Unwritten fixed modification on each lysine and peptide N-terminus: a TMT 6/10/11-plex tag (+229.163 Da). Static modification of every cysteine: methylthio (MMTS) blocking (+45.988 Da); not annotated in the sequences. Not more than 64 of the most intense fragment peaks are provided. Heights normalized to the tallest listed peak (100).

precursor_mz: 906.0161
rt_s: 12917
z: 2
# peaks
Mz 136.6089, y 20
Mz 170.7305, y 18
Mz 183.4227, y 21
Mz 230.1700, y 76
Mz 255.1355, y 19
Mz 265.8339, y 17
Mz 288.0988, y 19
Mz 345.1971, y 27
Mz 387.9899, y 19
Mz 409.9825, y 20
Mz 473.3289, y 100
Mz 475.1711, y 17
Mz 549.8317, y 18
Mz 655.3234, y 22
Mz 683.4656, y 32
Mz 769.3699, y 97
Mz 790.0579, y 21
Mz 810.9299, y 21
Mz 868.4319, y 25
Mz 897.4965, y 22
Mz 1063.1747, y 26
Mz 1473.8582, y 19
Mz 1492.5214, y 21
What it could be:
- DYFNVPYPLPK [99%]
PTMs: only the fixed ones
Chemical formula: C83[13C]8H133N15[15N]2O21
Theoretical neutral mass: 1810.0071 Da
Mass error: +5.8 ppm
Share of listed intensity explained: 57%
Cleavages seen: 6 of 10
Source protein: Aminopeptidase (NPEPPS, G1U2R2)
Precursor neutral mass: 1810.018 Da
Annotated peaks:
230.1700 tag ion
345.1971 b1
473.3289 y2
655.3234 b3
683.4656 y4
769.3699 b4
868.4319 b5
897.4965 prec-NH3 2+

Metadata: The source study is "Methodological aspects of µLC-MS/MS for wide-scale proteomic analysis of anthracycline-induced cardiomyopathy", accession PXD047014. Species of origin: Oryctolagus cuniculus. The study tests whether microflow LC-MS/MS can replace nanoflow LC-MS/MS for deep TMT-based proteomics, applied to rabbit left ventricular myocardium from severe daunorubicin-induced cardiomyopathy. Three daunorubicin-treated and three saline control rabbits were TMT-labelled, pooled, and analysed after 1D or 2D (high-pH fractionation) separation. The sample was digested using trypsin. How were the spectra acquired? On Q Exactive, using HCD.